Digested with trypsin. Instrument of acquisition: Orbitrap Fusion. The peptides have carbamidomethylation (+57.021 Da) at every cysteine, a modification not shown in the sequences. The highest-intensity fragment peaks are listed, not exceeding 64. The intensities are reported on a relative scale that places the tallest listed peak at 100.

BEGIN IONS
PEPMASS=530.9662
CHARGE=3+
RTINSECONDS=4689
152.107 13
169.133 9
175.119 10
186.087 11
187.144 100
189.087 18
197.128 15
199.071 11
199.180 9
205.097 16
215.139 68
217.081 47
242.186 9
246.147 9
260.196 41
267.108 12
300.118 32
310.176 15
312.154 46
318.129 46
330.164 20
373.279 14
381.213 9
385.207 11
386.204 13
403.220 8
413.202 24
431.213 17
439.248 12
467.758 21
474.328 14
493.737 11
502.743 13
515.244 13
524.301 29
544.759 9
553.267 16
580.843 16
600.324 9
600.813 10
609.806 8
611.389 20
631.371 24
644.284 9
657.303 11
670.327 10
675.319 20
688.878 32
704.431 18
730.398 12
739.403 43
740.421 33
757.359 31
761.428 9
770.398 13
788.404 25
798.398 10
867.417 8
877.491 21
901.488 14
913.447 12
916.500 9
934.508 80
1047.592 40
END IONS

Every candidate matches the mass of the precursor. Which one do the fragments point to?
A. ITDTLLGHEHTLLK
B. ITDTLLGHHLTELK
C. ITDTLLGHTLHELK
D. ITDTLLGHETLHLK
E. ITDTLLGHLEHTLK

Option: A; peptide: ITDTLLGHEHTLLK.

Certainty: 99%
What each peak is: y3(2+) 187.144; int(TD-28) 189.087; b2-18 197.128; int(TD-18) 199.071; b2 215.139; int(TD) 217.081; y2-18 242.186; y2 260.196; int(HE) 267.108; int(TDT-18) 300.118; b3-18 312.154; int(TDT) 318.129; b3 330.164; y3 373.279; a4 403.220; b4-18 413.202; b4 431.213; y7(2+) 439.248; y8(2+) 467.758; y4 474.328; y9(2+) 524.301; y10(2+) 580.843; b11(2+) 609.806; y5 611.389; y11(2+) 631.371; y12(2+) 688.878; y13-18(2+) 730.398; y13(2+) 739.403; y7 877.491; y8-18 916.500; y8 934.508; y9 1047.592